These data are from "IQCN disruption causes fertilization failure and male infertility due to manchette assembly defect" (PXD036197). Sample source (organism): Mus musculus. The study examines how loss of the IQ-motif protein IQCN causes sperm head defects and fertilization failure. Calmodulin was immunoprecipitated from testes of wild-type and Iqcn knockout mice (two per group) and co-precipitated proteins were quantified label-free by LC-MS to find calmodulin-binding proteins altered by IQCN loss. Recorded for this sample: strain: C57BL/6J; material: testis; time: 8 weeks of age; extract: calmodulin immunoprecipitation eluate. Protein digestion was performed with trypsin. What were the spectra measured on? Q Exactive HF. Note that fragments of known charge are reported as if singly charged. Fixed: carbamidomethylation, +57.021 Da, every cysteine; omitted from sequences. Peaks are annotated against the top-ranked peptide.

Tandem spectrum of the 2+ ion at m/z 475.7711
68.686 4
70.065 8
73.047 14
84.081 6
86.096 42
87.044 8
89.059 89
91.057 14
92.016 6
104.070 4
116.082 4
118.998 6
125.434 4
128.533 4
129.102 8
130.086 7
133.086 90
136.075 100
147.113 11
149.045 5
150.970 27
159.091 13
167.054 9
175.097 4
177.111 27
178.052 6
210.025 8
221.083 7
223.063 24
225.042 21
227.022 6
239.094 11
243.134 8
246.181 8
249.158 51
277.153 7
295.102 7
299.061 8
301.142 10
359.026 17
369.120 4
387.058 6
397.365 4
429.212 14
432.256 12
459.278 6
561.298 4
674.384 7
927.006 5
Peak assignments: 147.113 = y1 +K; 246.181 = y2 +V; 432.256 = y3 +W; 561.298 = y4 +E; 674.384 = y5 +I; 277.153 = b2 +YL; 129.102 = y1-H2O; 130.086 = y1-NH3; 249.158 = a2; 429.212 = internal IEW; 84.081 = imm K-NH3; 86.096 = imm L/I; 136.075 = imm Y; 159.091 = imm W
Likeliest peptide: YLIEWVK [80%]